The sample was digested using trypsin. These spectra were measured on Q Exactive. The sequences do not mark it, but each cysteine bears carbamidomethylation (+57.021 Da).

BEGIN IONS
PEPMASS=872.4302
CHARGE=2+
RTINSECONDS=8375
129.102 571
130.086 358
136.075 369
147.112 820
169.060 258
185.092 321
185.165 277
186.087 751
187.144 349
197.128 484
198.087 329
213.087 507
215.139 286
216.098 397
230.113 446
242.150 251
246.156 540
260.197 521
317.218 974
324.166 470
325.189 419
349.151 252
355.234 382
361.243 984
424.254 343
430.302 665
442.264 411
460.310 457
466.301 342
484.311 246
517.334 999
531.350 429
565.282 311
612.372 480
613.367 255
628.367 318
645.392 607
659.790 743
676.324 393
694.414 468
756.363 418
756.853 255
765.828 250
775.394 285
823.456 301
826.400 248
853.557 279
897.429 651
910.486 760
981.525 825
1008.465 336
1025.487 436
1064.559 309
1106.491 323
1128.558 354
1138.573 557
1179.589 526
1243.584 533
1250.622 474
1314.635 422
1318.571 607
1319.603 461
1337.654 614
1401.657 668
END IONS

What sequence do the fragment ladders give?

Precursor (2+) at m/z 872.4302: neutral mass 1742.846 Da.

Series: y; read from: C-terminus; start: water plus a proton (19.018):
y1 147.112: +128.094 = K
y2 260.197: +113.085 = L/I
y3 361.243: +101.046 = T
y4 460.310: +99.067 = V
y5 531.350: +71.040 = A
y6 694.414: +163.064 = Y
y7 823.456: +129.042 = E
y8 910.486: +87.030 = S
y9 981.525: +71.039 = A
y10 1128.558: +147.033 = M(+15.99)
y11 1243.584: +115.026 = D
y12 1314.635: +71.051 = A
y13 1401.657: +87.022 = S
Delta (MH+ - last y): 342.20 = a gap (could be R + W, in either order)

Partial sequence: [342.20 Da]SADM[Oxidation]ASEYAVTLK. Read L as L or I.

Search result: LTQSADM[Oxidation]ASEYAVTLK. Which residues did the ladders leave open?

342.20 = LTQ (calculated 342.190)
Total: 1742.840 Da calculated, 1742.846 Da from the precursor.

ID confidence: 99%
Peak labels: y1 147.11; y2 260.20; y3 361.24; y4 460.31; y5 531.35; y6 694.41; y7 823.46; y8 910.49; y9 981.53; y10 1128.56; y11 1243.58; y12 1314.64; y13 1401.66; b2 215.14; y1-H2O 129.10; y1-NH3 130.09; y10-CH4SO 1064.56; y11-CH4SO 1179.59; y12-CH4SO 1250.62; y13-CH4SO 1337.65; y14-NH3++ 756.85; b2-H2O 197.13; b3-H2O 325.19; b13-CH4SO 1319.60; a2 187.14; imm(Y) 136.08